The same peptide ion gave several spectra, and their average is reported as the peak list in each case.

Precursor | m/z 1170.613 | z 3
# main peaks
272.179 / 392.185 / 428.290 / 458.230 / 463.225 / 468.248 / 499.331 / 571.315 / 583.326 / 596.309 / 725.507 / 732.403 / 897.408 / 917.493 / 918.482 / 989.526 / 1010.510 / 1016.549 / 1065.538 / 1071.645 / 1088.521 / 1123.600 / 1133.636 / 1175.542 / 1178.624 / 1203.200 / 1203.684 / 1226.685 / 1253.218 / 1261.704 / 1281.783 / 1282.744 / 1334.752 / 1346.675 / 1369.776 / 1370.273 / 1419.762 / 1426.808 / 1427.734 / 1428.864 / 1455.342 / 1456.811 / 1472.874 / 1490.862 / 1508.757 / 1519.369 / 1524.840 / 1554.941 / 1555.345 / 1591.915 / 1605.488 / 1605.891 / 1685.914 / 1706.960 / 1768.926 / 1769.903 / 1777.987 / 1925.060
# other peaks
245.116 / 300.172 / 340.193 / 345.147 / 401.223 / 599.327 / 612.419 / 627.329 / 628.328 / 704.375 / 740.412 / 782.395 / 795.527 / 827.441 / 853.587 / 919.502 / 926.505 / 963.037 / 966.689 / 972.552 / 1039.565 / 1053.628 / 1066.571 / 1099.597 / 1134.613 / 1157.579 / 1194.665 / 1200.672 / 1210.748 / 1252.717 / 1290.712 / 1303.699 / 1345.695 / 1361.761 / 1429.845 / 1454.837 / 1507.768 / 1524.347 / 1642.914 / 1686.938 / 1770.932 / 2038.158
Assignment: LDYAPIEQQWDLLFADYFAEDLKLLAPLAK
Assignment confidence: 0.99
Next best: -
PTMs: none
Calculated monoisotopic mass: 3508.8170 Da
Explained intensity: 28%
Backbone bonds with an ion: 19 of 29
Order taken from the database: L1-Y3, P5-Q8, D11-L12, E20-D21, P27-K30
Assigned peaks:
y_4+: 428.290
y_5+: 499.331
y_6+: 612.419
y_7+: 725.507
y_8+: 853.587
y_9+: 966.689
y_11+: 1210.748
y_12+: 1281.783
y_13+: 1428.864
y_14+: 1591.915
y_15+: 1706.960
y_16+: 1777.987
y_17+: 1925.060
y_17++: 963.037
y_18+: 2038.158
y_20++: 1133.636
y_21++: 1226.685
y_22++: 1290.712
y_26++: 1524.347
b_3+: 392.185
b_4+: 463.225
y_23-H2O++: 1345.695
int. PIE: 340.193
int. PIEQ: 468.248
int. PIEQQ: 596.309
int. PIEQQW: 782.395
y_13+ isotope: 1429.845
y_26++ isotope: 1524.840

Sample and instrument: Sample species: Escherichia coli. Fragmentation = HCD.